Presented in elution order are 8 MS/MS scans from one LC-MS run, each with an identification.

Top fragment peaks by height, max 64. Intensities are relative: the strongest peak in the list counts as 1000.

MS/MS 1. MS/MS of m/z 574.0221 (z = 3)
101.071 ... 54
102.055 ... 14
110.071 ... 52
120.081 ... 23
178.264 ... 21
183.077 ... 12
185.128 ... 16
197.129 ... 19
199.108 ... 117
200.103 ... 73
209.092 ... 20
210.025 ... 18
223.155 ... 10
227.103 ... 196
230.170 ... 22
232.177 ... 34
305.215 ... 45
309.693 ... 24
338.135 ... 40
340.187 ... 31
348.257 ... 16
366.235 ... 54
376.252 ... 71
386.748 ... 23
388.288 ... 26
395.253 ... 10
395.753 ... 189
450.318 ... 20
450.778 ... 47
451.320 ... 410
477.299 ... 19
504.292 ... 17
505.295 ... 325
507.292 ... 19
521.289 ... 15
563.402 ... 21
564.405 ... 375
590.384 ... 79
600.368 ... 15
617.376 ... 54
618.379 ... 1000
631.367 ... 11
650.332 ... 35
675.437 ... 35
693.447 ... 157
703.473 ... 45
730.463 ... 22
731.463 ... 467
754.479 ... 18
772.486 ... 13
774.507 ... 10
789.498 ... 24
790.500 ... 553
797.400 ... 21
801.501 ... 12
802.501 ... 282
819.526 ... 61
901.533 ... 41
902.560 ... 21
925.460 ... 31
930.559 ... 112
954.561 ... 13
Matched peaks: 101.07 [Q immonium], 102.06 [E immonium], 185.13 [int(IA)], 199.11 [int(PE-CO)], 200.10 [int(AQ)], 209.09 [int(PE-H2O)], 227.10 [int(PE)], 305.22 [whole tag], 340.19 [int(PEL)], 348.26 [a1], 376.25 [b1], 386.75 [y4-H2O²⁺], 395.75 [y4²⁺], 450.78 [y5-H2O²⁺], 451.32 [y1], 477.30 [a2], 505.30 [b2], 564.41 [y2], 590.38 [a3], 600.37 [b3-H2O], 618.38 [b3], 675.44 [y3-H2O], 693.45 [y3], 703.47 [a4], 731.46 [b4], 772.49 [y4-H2O], 774.51 [a5], 790.50 [y4], 802.50 [b5], 901.53 [y5-NH3], 902.56 [a6], 930.56 [b6]
Call: [TMTpro]-AELIAQPELK[TMTpro] (very high)
Molecular formula: C66[13C]14H136N14[15N]4O22
Cleavages seen: 9 of 9
Order not fixed by the main ion series: none

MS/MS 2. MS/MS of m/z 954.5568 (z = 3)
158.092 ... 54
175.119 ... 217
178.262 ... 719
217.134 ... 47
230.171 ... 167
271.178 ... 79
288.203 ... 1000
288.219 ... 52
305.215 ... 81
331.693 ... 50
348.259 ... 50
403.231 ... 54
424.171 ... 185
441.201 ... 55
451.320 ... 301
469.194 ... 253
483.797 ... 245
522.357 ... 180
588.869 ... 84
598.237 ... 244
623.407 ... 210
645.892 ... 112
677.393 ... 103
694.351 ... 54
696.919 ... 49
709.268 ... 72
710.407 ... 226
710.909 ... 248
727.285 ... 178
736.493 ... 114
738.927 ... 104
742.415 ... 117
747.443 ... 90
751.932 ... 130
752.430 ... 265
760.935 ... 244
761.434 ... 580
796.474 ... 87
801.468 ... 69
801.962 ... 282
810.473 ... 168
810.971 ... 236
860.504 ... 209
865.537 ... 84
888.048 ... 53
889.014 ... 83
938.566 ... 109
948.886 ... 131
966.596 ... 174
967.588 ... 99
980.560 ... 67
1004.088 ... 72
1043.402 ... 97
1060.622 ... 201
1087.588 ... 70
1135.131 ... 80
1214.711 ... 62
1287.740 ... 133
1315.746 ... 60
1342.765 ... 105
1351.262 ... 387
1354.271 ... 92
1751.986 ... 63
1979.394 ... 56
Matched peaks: 158.09 [y1-NH3], 175.12 [y1], 271.18 [y2-NH3], 288.20 [y2], 305.22 [whole tag], 403.23 [y3], 677.39 [b3], 742.42 [y6], 888.05 [b10²⁺], 889.01 [y12²⁺], 938.57 [b11²⁺], 948.89 [parent-NH3³⁺], 1004.09 [b12²⁺], 1060.62 [b13²⁺], 1087.59 [y9], 1214.71 [y18²⁺], 1287.74 [b17²⁺]
Call: [TMTpro]-ESRPVIVK[TMTpro]EQTMLPELDLR (very high)
Molecular formula: C114[13C]14H219N29[15N]4O37S
Cleavages seen: 10 of 18
Order not fixed by the main ion series: S2-R3, P4-V7, K8-Q10, P14-L16

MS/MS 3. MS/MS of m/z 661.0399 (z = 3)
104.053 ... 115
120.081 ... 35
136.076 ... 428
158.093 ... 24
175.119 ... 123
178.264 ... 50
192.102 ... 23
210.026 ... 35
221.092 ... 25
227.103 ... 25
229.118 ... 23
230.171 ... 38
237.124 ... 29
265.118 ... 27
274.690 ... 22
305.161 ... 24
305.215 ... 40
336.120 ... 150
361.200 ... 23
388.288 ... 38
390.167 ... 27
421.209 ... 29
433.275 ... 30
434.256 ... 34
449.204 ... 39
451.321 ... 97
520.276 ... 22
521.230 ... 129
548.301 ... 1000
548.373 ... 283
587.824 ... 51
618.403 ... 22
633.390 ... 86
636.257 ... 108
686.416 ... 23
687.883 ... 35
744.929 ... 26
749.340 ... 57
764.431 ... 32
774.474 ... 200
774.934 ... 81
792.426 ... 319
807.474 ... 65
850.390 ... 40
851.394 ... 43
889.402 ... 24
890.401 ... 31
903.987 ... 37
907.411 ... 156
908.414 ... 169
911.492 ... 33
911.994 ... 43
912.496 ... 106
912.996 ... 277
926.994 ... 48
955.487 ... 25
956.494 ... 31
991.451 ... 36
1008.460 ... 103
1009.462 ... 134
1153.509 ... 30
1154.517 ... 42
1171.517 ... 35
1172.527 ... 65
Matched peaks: 120.08 [F immonium], 158.09 [y1-NH3], 175.12 [y1], 305.16 [y2-NH3], 305.22 [whole tag], 434.26 [b1], 587.82 [b7²⁺], 686.42 [b3-NH3], 687.88 [b9²⁺], 807.47 [y7]
Call: [TMTpro]-ELRVEQDSLLTAFR (high)
Molecular formula: C81[13C]7H146N22[15N]2O27
Cleavages seen: 4 of 13
Order not fixed by the main ion series: L2-D7, S8-L9, L10-F13

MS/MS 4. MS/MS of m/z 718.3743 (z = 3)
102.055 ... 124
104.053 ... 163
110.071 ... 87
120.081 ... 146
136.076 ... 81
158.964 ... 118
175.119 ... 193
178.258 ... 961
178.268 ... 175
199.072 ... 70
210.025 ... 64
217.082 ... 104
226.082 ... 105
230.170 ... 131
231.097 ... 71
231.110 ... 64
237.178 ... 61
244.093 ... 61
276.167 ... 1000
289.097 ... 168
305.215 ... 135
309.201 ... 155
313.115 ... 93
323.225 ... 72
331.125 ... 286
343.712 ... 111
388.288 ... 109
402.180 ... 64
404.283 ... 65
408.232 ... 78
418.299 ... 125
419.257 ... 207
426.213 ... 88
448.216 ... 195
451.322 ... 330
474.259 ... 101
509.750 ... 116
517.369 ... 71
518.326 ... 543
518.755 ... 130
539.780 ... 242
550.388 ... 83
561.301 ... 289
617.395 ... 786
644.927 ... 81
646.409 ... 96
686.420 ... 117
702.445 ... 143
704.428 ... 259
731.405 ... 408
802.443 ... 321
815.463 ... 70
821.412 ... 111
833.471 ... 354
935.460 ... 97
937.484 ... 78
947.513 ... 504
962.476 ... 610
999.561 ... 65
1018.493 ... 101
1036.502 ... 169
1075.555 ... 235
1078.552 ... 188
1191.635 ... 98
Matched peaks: 102.06 [E immonium], 104.05 [M immonium], 175.12 [y1], 199.07 [int(SE-H2O)], 217.08 [int(SE)], 226.08 [int(EN-H2O)], 244.09 [int(EN)], 276.17 [y2], 289.10 [int(C[Carbamidomethyl]AG)], 305.22 [whole tag], 313.12 [int(SEN-H2O)], 331.13 [int(SEN)], 402.18 [int(LC[Carbamidomethyl]AG)], 419.26 [b1], 448.22 [y4], 518.33 [b2], 561.30 [y5], 617.40 [b3], 686.42 [b4-H2O], 704.43 [b4], 731.41 [y7], 802.44 [y8], 815.46 [b5-H2O], 833.47 [b5], 947.51 [b6], 962.48 [y9], 1075.56 [y10], 1078.55 [b7], 1191.64 [b8]
Call: [TMTpro]-NVVSENMLC[Carbamidomethyl]AGIIGDTR (very high)
Molecular formula: C83[13C]7H154N24[15N]2O30S2
Cleavages seen: 14 of 16
Order not fixed by the main ion series: G11-I12, G14-D15

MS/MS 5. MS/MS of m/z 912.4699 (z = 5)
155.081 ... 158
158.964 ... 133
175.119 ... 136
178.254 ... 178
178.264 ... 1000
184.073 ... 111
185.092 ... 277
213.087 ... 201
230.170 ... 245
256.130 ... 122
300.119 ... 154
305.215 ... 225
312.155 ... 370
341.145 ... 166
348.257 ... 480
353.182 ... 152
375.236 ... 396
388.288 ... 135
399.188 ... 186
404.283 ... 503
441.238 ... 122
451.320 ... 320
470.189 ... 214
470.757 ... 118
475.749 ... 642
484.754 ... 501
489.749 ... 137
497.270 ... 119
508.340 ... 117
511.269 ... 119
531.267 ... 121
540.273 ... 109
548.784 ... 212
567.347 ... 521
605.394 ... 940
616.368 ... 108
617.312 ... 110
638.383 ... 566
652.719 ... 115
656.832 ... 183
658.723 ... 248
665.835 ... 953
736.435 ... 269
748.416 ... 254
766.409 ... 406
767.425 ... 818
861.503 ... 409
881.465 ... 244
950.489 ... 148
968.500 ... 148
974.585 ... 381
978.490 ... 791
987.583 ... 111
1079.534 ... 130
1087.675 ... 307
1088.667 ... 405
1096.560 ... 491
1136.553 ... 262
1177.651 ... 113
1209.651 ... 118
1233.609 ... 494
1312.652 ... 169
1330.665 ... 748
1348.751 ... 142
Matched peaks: 155.08 [int(PG)], 175.12 [y1], 185.09 [int(SP)], 213.09 [int(DP)], 256.13 [int(PGT)], 300.12 [int(PSD)], 305.22 [whole tag], 312.16 [int(PVD)], 353.18 [int(PPGT)], 375.24 [y3], 399.19 [int(SPVD)], 404.28 [b1], 489.75 [y8²⁺], 531.27 [y9-H2O²⁺], 540.27 [y9²⁺], 567.35 [b2], 617.31 [y11²⁺], 638.38 [b3], 656.83 [y12-H2O²⁺], 665.84 [y12²⁺], 766.41 [y6], 767.43 [b4], 881.47 [b5], 950.49 [b6-H2O], 968.50 [b6], 978.49 [y8], 1079.53 [y9], 1096.56 [b8], 1136.55 [y10], 1209.65 [b9], 1233.61 [y11], 1312.65 [y12-H2O], 1330.67 [y12]
Call: [TMTpro]-VYAENSAGLSSPSDPSK[TMTpro]FTLAVSPVDPPGTPDYIDVTR (high)
Molecular formula: C191[13C]14H319N45[15N]4O67
Cleavages seen: 16 of 37
Order not fixed by the main ion series: A7-G8, S10-D26, P31-D32, Y33-D35, V36-T37
Further peaks fit a co-eluting peptide: [TMTpro]-SGLGELILPENEPGSSIMPGK[TMTpro] (3+, m/z 911.84): 451.32 [y1], 508.34 [y2], 605.39 [y3], 736.44 [y4], 748.42 [b5], 861.50 [b6], 974.59 [b7], 1087.68 [b8], 1177.65 [y9]

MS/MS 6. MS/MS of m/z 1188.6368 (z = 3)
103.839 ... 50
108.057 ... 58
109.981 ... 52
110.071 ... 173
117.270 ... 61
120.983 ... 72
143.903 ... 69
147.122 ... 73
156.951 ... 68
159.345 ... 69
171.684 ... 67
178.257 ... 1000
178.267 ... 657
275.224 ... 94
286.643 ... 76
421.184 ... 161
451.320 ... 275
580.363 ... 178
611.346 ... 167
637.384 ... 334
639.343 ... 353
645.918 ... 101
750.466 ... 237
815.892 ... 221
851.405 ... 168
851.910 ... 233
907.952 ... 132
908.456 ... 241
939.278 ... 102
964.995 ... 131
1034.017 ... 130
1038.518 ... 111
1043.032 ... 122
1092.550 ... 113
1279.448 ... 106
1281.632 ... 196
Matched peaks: 110.07 [H immonium], 421.18 [int(APDH)], 451.32 [y1], 580.36 [y2], 611.35 [y8²⁺], 637.38 [y3], 639.34 [b3], 750.47 [y4], 815.89 [b13²⁺], 851.41 [b14²⁺], 851.91 [b14²⁺ M+1], 907.95 [b15²⁺], 908.46 [b15²⁺ M+1], 1038.52 [b7], 1092.55 [b19-NH3²⁺], 1281.63 [b10]
Call: [TMTpro]-GNYPQSSTAAPDHALLSSVAAETLQLGEK[TMTpro] (high)
Molecular formula: C143[13C]14H253N37[15N]4O52
Cleavages seen: 11 of 28
Order not fixed by the main ion series: G1-Y3, P4-S7, T8-A10, P11-H13, L16-A21, E22-Q25

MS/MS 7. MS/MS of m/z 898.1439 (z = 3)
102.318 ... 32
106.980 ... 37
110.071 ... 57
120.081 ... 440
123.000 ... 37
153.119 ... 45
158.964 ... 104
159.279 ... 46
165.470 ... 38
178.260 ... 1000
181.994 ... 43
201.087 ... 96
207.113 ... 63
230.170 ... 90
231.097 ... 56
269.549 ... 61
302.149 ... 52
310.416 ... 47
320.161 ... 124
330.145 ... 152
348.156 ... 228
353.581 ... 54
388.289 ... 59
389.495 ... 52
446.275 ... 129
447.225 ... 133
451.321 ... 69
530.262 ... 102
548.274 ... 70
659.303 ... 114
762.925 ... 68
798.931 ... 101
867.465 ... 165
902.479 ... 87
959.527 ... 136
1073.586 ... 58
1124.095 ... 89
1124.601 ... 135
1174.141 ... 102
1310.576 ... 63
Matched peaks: 110.07 [H immonium], 120.08 [F immonium], 201.09 [b2], 320.16 [a3], 330.15 [b3-H2O], 348.16 [b3], 446.28 [y4], 447.23 [b4], 530.26 [b5-H2O], 548.27 [b5], 659.30 [b6-H2O], 902.48 [y14²⁺], 1124.10 [b18²⁺], 1124.60 [b18²⁺ M+1]
Call: [Acetyl]-ASFVTEVLAHSGSLEK[TMTpro]EDLGTR (high)
Molecular formula: C111[13C]7H191N29[15N]2O40
Cleavages seen: 6 of 21
Order not fixed by the main ion series: A1-S2, E6-L8, A9-D18, L19-R22

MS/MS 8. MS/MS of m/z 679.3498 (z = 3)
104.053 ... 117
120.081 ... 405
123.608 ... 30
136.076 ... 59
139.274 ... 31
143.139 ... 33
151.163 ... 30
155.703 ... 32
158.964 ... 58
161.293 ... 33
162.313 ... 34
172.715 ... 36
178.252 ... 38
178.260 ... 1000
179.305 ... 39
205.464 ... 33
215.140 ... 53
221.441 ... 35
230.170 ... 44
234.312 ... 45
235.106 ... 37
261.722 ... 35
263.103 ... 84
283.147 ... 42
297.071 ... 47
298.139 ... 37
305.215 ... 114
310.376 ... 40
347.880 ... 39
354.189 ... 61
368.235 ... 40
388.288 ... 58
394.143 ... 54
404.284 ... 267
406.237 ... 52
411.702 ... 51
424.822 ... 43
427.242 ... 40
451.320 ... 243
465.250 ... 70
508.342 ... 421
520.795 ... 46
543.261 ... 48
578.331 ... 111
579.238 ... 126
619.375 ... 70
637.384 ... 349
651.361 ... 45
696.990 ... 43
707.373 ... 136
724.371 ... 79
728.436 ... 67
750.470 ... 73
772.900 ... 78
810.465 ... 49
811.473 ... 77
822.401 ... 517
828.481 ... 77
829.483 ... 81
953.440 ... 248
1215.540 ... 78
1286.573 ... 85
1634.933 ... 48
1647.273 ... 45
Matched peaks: 104.05 [M immonium], 120.08 [F immonium], 235.11 [int(FD-CO)], 263.10 [int(FD)], 305.22 [whole tag], 394.14 [int(DMF)], 451.32 [y1], 465.25 [b1], 508.34 [y2], 578.33 [b2], 619.38 [y3-H2O], 637.38 [y3], 707.37 [b3], 750.47 [y4], 822.40 [b4], 953.44 [b5], 1215.54 [b7], 1286.57 [b8]
Call: [TMTpro]-C[Carbamidomethyl]LEDMFDALEGK[TMTpro] (very high)
Molecular formula: C76[13C]14H144N16[15N]4O28S2
Cleavages seen: 10 of 11
Order not fixed by the main ion series: F6-D7

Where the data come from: The origin of the sample is Mus musculus. Recorded for this sample: material: heart. Proteolysis was carried out with trypsin. Mass spectrometer: Orbitrap Fusion Lumos. Fragmentation method: HCD.